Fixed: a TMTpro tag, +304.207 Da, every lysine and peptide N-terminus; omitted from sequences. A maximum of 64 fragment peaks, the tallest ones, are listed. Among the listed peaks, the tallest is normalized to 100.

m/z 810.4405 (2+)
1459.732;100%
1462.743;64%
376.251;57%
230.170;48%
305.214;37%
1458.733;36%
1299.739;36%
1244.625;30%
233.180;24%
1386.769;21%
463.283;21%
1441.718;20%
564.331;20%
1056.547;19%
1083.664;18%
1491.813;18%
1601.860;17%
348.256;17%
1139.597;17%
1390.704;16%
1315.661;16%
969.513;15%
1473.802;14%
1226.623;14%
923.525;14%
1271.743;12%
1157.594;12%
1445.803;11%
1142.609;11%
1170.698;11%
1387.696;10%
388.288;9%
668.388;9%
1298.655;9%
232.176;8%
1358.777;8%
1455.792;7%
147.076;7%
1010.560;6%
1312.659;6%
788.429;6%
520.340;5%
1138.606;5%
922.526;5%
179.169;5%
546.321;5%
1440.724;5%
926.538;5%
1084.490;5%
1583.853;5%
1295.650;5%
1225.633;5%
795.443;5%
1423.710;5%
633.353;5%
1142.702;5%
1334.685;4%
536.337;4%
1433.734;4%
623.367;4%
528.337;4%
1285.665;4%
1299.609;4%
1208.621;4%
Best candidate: ASTSKSESSQ [99%]
Formula: C54[13C]14H116N14[15N]4O26; Monoisotopic mass: 1618.8659 Da; Error: +0.3 ppm; Intensity explained: 42%; Backbone bonds with an ion: 9 of 9; Protein: Small ribosomal subunit protein eS6 (Rps6, P62754); Precursor neutral mass: 1618.866 Da; Specificity: one end was not made by the enzyme
Fragment assignments: 376.251 b1 | 305.214 intact tag | 1299.739 b7 | 1244.625 y9 | 1386.769 b8 | 463.283 b2 | 564.331 b3 | 1056.547 y7 | 1083.664 b5 | 348.256 a1 | 969.513 y6 | 1473.802 b9 | 1226.623 y9-H2O | 1271.743 a7 | 1157.594 y8 | 1445.803 a9 | 1170.698 b6 | 1358.777 a8 | 1455.792 b9-H2O | 147.076 y1 | 546.321 b3-H2O | 633.353 b4-H2O | 1142.702 a6 | 536.337 a3

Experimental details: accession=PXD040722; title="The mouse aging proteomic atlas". Species sampled: Mus musculus. Sample conditions: strain: C57BL/6J; genotype: wild type; mixed in run: ages 6, 15, 24 and 30 months. Digestion protease: trypsin. MS/MS acquired on Orbitrap Fusion Lumos.